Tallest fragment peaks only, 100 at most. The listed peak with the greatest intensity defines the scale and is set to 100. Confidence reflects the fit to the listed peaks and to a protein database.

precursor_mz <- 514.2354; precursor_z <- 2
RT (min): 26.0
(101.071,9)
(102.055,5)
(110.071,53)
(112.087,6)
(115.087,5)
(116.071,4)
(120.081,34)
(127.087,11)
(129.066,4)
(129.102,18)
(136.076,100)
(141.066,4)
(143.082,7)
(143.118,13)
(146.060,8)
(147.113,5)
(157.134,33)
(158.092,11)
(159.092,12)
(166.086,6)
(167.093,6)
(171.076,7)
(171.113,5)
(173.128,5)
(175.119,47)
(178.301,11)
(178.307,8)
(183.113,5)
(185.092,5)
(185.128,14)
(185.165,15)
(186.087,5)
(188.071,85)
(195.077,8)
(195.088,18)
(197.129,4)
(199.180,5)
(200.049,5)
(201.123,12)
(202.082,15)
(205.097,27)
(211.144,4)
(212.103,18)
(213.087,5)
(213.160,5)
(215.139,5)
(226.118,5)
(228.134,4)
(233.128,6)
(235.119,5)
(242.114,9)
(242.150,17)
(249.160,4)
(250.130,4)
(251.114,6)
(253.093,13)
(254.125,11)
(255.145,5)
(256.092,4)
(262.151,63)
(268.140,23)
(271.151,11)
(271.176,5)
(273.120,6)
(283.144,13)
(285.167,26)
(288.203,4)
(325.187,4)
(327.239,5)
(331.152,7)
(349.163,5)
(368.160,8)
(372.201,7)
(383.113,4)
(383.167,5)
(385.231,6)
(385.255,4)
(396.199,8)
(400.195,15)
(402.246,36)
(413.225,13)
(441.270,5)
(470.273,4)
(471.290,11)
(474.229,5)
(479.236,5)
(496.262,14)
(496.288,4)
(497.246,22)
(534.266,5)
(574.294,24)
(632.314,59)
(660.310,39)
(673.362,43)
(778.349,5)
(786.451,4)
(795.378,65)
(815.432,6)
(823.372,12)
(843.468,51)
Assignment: NREPYYW (60%)
Neutral mass: 1026.456 Da
Fragment assignments: 205.097 (y1) | 368.160 (y2) | 271.151 (b2) | 400.195 (b3) | 497.246 (b4) | 660.310 (b5) | 823.372 (b6) | 254.125 (b2-NH3) | 383.167 (b3-NH3) | 479.236 (b4-H2O) | 372.201 (a3) | 632.314 (a5) | 795.378 (a6) | 102.055 (imm(E)) | 112.087 (imm(R-NH3)) | 136.076 (imm(Y)) | 159.092 (imm(W))

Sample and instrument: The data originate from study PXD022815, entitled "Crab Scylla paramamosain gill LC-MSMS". The sample derives from Scylla paramamosain. Proteins were cut into peptides with trypsin. The instrument in this experiment was Orbitrap Fusion Lumos; ions were fragmented by HCD.